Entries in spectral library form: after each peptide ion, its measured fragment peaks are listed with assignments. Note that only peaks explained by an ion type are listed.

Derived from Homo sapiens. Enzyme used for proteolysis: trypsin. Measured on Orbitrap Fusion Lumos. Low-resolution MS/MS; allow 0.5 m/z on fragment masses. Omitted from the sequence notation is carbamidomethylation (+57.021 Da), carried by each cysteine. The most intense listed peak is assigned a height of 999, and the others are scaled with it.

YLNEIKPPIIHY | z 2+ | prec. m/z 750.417
182.17:46 = y1
249.19:521 = a2
277.22:291 = b2
301.18:113 = y2-H2O
319.21:865 = y2
391.20:260 = b3
392.23:95 = b3 M+1
432.27:134 = y3
492.39:150 = a4
520.30:448 = b4
521.20:146 = b4 M+1
605.42:125 = a5
612.37:79 = y10²⁺
616.39:58 = b5-NH3
633.40:110 = b5
642.44:95 = y5
669.10:96 = y11²⁺
739.49:999 = y6
740.44:320 = y6 M+1
761.45:51 = b6
850.51:53 = y7-NH3
858.51:50 = b7
867.64:303 = y7
868.61:49 = y7 M+1
980.61:155 = y8
981.62:58 = y8 M+1
1068.65:126 = b9
1069.78:41 = b9 M+1
1109.78:83 = y9
1110.77:63 = y9 M+1
1181.79:183 = b10
1182.78:120 = b10 M+1
1223.69:140 = y10
1224.65:53 = y10 M+1
Probability: 0.99

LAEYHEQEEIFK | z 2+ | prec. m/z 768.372
129.20:639 = y1-H2O
147.17:937 = y1
157.09:548 = a2
185.16:743 = b2
294.22:999 = y2
314.24:465 = b3
407.19:157 = y3
530.41:475 = y8²⁺
536.38:164 = y4
612.01:301 = y9²⁺
614.44:223 = b5
615.36:110 = b5 M+1
665.45:132 = y5
676.54:220 = y10²⁺
711.99:278 = y11²⁺
743.33:372 = b6
793.54:226 = y6
871.48:172 = b7
872.35:96 = b7 M+1
922.56:606 = y7
923.52:206 = y7 M+1
1000.57:282 = b8
1059.57:579 = y8
1060.56:146 = y8 M+1
1129.58:893 = b9
1130.58:267 = b9 M+1
1222.65:189 = y9
1223.60:152 = y9 M+1
1242.65:367 = b10
1243.65:177 = b10 M+1
1351.65:155 = y10
1389.63:150 = b11
Probability: 0.99